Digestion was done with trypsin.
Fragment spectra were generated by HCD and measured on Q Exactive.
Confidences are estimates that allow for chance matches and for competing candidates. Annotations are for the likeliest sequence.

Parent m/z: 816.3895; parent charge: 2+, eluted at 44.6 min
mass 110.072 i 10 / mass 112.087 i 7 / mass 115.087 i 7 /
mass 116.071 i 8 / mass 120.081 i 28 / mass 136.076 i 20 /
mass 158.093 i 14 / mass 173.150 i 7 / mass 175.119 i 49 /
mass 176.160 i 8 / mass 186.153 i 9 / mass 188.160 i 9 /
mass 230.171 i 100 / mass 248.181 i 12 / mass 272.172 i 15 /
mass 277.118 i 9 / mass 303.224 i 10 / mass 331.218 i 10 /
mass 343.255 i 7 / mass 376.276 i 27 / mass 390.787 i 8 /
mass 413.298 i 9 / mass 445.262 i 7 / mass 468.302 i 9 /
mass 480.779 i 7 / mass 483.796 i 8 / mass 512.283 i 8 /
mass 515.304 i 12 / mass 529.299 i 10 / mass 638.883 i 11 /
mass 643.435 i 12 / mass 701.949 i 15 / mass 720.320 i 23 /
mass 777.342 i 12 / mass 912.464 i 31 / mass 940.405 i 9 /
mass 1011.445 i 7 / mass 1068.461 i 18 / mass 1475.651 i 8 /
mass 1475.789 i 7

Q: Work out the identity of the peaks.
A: 175.12 [y(1) +R]; 912.46 [y(8)]; 331.22 [b(1) +[TMT6plex]-T]; 445.26 [b(2) +N]; 720.32 [b(4) +C[Carbamidomethyl]D]; 777.34 [b(5) +G]; 940.41 [b(6) +Y]; 1011.45 [b(7) +A]; 1068.46 [b(8) +G]; 158.09 [y(1)-NH3]; 303.22 [a(1)]; 112.09 [imm R-NH3]; 120.08 [imm F]; 136.08 [imm Y]; 230.17 [tag ion]

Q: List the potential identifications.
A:
1) [TMT6plex]-TNC[Carbamidomethyl]DGYAGLFER, confident

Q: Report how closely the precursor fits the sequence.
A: The deviation from the calculated m/z of 816.3879 is +2.0 ppm.

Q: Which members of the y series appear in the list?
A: y1 and y8.

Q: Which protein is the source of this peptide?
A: Kyphoscoliosis peptidase (Ky, Q8C8H8), residues 223 to 234.

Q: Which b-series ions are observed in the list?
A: b1, b2, b4, b5, b6, b7 and b8.